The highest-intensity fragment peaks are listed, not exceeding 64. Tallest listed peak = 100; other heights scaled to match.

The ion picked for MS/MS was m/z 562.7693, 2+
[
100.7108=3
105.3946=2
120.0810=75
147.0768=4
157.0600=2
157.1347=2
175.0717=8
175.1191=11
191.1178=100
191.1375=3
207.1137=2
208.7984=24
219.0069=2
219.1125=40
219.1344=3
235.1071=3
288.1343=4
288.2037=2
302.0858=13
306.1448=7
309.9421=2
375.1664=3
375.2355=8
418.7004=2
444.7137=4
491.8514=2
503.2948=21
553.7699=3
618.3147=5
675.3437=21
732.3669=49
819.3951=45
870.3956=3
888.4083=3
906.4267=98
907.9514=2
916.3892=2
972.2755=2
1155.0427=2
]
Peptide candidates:
- AFSSGGDQSIR: very high, 99%
Mods: none
Chemical formula: C46H73N15O18
Share of listed intensity explained: 88%
Backbone bonds with an ion: 9 of 10
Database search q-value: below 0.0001
Source protein: 1,4-dihydroxy-2-naphthoyl-CoA synthase (menB, A0A3Q8CAY9)
Precursor neutral mass: 1123.524 Da
Order not fixed by the main ion series: A1-F2
Fragment ions:
120.0810  immonium F
147.0768  internal-SS-CO
157.0600  internal-SS-H2O
175.0717  internal-SS
175.1191  y1
191.1178  a2
207.1137  internal-FS-CO
219.1125  b2
235.1071  internal-FS
288.1343  b3-H2O
288.2037  y2
306.1448  b3
375.1664  b4-H2O
375.2355  y3
444.7137  y9-H2O++
503.2948  y4
553.7699  precursor-H2O++
618.3147  y5
675.3437  y6
732.3669  y7
819.3951  y8
888.4083  y9-H2O
906.4267  y9

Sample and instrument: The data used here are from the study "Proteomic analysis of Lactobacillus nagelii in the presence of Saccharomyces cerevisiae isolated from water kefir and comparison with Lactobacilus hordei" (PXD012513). The sample: organism: Liquorilactobacillus hordei; strain: TMW 1.1822; material: whole culture cells; treatment: none (single culture); time: 10 hour; medium: water kefir medium. Enzymatic digestion was performed using trypsin. Recorded with HCD fragmentation (instrument: Q Exactive HF).